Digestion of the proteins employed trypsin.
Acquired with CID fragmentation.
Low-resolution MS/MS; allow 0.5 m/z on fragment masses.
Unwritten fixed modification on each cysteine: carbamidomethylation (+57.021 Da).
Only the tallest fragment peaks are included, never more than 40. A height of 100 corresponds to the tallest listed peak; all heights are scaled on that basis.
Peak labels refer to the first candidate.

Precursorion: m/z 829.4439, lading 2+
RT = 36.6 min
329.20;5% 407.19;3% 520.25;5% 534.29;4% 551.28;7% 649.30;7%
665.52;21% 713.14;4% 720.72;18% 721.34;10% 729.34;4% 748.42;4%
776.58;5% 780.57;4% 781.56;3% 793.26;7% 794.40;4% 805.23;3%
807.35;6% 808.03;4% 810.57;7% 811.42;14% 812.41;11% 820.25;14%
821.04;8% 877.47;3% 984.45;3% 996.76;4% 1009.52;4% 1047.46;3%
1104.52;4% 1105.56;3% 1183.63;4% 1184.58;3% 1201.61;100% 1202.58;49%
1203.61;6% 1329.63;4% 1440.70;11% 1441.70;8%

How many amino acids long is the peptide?
17 residues long.

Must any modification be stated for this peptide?
The answer is no.

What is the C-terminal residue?
Lysine, i.e. K.

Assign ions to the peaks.
y7 = 649.30, y8 +V = 748.42, y9 +E = 877.47, y11 +GL = 1047.46, y12 +G = 1104.52, y13 +P = 1201.61, y14 +K = 1329.63, y14++ = 665.52, y15++ +Q = 729.34, b3 +TVQ = 329.20, b10 = 1009.52, b15 = 1440.70, y13-H2O = 1183.63, prec-H2O++ = 820.25, y12 iso1 = 1105.56, y13 iso1 = 1202.58, b15 iso1 = 1441.70

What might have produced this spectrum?
TVQKPGGLEVTAGSDAK 99%

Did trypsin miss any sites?
No missed sites.

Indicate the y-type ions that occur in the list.
y7, y8, y9, y11, y12, y13, y14 and y15.